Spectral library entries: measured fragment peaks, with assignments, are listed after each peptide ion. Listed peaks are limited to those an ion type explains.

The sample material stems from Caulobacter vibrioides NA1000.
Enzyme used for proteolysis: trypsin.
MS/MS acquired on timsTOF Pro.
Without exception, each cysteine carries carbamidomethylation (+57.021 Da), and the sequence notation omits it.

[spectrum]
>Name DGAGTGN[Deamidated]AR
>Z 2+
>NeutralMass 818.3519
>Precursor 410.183
picco 647.310: 69 y7
picco 576.273: 99 y6
picco 519.254: 22 y5
picco 418.205: 20 y4
picco 361.180: 100 y3
picco 343.171: 22 y3-H2O
picco 246.154: 71 y2
Probability correct: 98%